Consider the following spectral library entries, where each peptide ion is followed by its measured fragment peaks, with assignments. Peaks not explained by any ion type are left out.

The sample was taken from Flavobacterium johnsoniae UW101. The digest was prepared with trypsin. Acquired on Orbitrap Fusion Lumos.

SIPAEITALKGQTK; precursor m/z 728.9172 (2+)
129.101 205 = y1-H2O; 141.101 322 = PA-CO internal
147.112 78 = y1; 169.096 616 = PA internal
173.127 841 = a2; 201.122 130 = b2
215.138 85 = IT internal; 242.185 57 = LK internal
243.133 149 = EI internal; 248.159 97 = y2
286.174 58 = ITA internal; 298.138 999 = PAE internal
411.221 228 = IPAE internal; 415.224 82 = y4-H2O
433.238 400 = y4; 480.296 79 = y9²⁺
512.271 71 = PAEIT internal; 535.813 91 = y10-H2O²⁺
561.333 345 = y5; 580.335 122 = y11²⁺
628.862 761 = y12²⁺; 674.416 309 = y6
745.453 424 = y7; 846.500 905 = y8
941.576 90 = y9-H2O; 959.582 440 = y9
1088.626 364 = y10; 1159.659 224 = y11
1256.711 347 = y12
Estimated probability: 99%

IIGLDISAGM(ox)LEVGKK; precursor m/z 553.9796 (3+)
143.117 212 = IG-CO internal; 147.112 147 = y1
171.112 180 = IG internal; 173.128 56 = IS-CO internal
183.112 42 = IS-H2O internal; 186.123 60 = GK internal
199.179 999 = a2; 201.122 349 = IS internal
227.174 216 = b2; 229.117 112 = LD internal
275.206 52 = y2; 284.195 112 = b3
286.139 710 = GLD internal; 316.149 60 = DIS internal
332.228 215 = y3; 399.222 139 = IGLD internal
431.295 208 = y4; 518.277 140 = y10²⁺
560.339 133 = y5; 574.818 72 = y11²⁺
632.333 114 = y12²⁺; 673.422 163 = y6
685.388 118 = y14-CH4SO²⁺; 717.384 192 = y14²⁺
773.927 77 = y15²⁺; 813.480 234 = y8-CH4SO
820.449 46 = y7; 877.476 295 = y8
884.517 182 = y9-CH4SO; 948.514 290 = y9
971.548 551 = y10-CH4SO; 1035.545 702 = y10
1084.630 68 = y11-CH4SO; 1148.629 88 = y11
1199.652 84 = y12-CH4SO; 1263.652 77 = y12
Estimated probability: 99%